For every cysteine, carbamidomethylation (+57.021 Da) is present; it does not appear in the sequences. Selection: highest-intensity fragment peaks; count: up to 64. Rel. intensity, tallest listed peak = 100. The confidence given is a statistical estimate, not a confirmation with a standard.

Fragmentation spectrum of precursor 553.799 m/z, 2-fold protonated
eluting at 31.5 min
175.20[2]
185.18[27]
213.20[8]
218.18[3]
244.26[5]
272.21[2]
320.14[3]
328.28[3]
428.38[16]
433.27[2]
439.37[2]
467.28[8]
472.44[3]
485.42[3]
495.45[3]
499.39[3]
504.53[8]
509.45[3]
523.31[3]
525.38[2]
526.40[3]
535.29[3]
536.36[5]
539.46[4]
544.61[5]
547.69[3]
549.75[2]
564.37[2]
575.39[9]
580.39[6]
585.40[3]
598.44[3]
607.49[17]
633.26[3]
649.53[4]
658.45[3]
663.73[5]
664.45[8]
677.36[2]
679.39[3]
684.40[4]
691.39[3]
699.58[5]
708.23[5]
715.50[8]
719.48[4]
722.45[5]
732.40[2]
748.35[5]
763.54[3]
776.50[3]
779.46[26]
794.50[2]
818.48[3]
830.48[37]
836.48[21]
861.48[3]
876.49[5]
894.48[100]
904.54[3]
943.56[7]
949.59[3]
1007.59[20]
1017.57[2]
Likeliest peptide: VLDGM[Oxidation]FPIAK
Probability: 99%
Mods: oxidation on M5
Chemical formula: C51H83N11O14S
Calculated mass: 1105.5842 Da
Neutral mass: 1105.583 Da
Assigned peaks:
175.20[2] <unassigned>
185.18[27] <a_2+>
213.20[8] <b_2+>
218.18[3] <y_2+>
244.26[5] <unassigned>
272.21[2] <unassigned>
320.14[3] <unassigned>
328.28[3] <b_3+>
428.38[16] <y_4+>
433.27[2] <unassigned>
439.37[2] <unassigned>
467.28[8] <unassigned>
472.44[3] <unassigned>
485.42[3] <unassigned>
495.45[3] <unassigned>
499.39[3] <unassigned>
504.53[8] <y_9++>
509.45[3] <unassigned>
523.31[3] <unassigned>
525.38[2] <unassigned>
526.40[3] <unassigned>
535.29[3] <unassigned>
536.36[5] <unassigned>
539.46[4] <unassigned>
544.61[5] <unassigned>
547.69[3] <unassigned>
549.75[2] <unassigned>
564.37[2] <unassigned>
575.39[9] <y_5+>
580.39[6] <unassigned>
585.40[3] <unassigned>
598.44[3] <unassigned>
607.49[17] <unassigned>
633.26[3] <unassigned>
649.53[4] <unassigned>
658.45[3] <unassigned>
663.73[5] <unassigned>
664.45[8] <unassigned>
677.36[2] <unassigned>
679.39[3] <b_6+>
684.40[4] <unassigned>
691.39[3] <unassigned>
699.58[5] <unassigned>
708.23[5] <unassigned>
715.50[8] <unassigned>
719.48[4] <unassigned>
722.45[5] <y_6+>
732.40[2] <unassigned>
748.35[5] <unassigned>
763.54[3] <unassigned>
776.50[3] <b_7+>
779.46[26] <y_7+>
794.50[2] <unassigned>
818.48[3] <unassigned>
830.48[37] <unassigned>
836.48[21] <unassigned>
861.48[3] <a_8+>
876.49[5] <y_8-H2O+>
894.48[100] <y_8+>
904.54[3] <unassigned>
943.56[7] <unassigned>
949.59[3] <unassigned>
1007.59[20] <y_9+>
1017.57[2] <unassigned>

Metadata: Conditions of this sample: run type: fraction series; organism: Candidatus Nanohaloarchaeum antarcticus with Halorubrum lacusprofundi (enrichment co-culture); material: cells (whole cell protein extract); extract: SDS-PAGE gel slice, in-gel trypsin digest; fraction: gel slice 52-95 kDa. Digestion protease: trypsin. What were the spectra measured on? Orbitrap Fusion Lumos. MS2 resolution: low (0.5 m/z tolerance).